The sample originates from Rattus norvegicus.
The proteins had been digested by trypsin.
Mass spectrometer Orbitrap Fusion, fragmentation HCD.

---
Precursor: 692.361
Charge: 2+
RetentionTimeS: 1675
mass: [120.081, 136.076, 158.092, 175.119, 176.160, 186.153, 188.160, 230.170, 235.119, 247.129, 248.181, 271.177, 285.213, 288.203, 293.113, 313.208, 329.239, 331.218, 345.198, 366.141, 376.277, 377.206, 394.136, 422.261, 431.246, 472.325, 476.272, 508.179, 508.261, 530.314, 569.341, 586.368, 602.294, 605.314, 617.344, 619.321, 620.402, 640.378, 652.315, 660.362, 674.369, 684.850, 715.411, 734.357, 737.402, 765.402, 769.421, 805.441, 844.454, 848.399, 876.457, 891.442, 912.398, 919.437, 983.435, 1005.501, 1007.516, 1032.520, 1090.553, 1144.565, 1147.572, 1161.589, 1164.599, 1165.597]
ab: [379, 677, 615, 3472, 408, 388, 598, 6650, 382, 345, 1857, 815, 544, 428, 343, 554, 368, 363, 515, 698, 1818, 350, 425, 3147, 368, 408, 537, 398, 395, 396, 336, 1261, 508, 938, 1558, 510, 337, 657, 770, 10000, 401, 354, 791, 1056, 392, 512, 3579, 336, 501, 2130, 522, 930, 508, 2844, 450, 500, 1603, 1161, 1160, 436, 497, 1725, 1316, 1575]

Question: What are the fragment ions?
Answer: imm(Y) = 136.08, y1-NH3 = 158.09, y1 = 175.12, whole tag = 230.17, y2-NH3 = 271.18, y2 = 288.20, b1 = 377.21, y4 = 472.33, b2-CH4SO = 476.27, y5-NH3 = 569.34, y5 = 586.37, b3-CH4SO = 605.31, p-CH4SO^2 = 660.36, y6 = 715.41, b4-CH4SO = 734.36, y7 = 844.45, b5-CH4SO = 848.40, b5 = 912.40, b6-CH4SO = 919.44, b6 = 983.44, y8 = 1007.52, b7-CH4SO = 1032.52

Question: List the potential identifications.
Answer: [TMT6plex]-M[Oxidation]YEENALLR
Conf.: high, 99%
Also possible: none